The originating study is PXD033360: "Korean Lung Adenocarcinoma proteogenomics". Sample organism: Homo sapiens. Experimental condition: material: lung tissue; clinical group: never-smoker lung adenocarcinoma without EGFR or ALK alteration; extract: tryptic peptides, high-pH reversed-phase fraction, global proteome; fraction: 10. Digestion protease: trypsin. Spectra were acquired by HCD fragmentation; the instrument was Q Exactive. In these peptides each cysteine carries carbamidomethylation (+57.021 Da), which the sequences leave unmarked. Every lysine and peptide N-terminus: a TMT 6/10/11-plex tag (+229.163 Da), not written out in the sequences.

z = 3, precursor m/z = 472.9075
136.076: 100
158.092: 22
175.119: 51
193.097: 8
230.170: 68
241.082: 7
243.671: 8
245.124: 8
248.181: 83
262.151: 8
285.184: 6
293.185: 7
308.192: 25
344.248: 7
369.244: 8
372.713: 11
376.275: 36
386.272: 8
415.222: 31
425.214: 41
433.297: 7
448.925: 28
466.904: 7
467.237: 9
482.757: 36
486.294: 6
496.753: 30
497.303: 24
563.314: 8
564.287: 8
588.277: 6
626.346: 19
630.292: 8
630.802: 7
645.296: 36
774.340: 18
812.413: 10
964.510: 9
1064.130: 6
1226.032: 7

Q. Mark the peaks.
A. imm. Y at 136.08; y_1-NH3 at 158.09; y_1 at 175.12; whole tag at 230.17; y_2-NH3 at 245.12; y_2 at 262.15; b_1 at 386.27; b_5 2+ at 415.22; y_3 at 425.21; parent-H2O 3+ at 466.90; parent-H2O 3+ isotope at 467.24; b_6 2+ at 496.75; b_2-NH3 at 497.30; y_4 at 588.28; b_3-NH3 at 626.35; y_5 at 645.30; y_6 at 774.34; b_5-NH3 at 812.41

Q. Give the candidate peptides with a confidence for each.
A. RQEEGYYSR
Confidence: very strong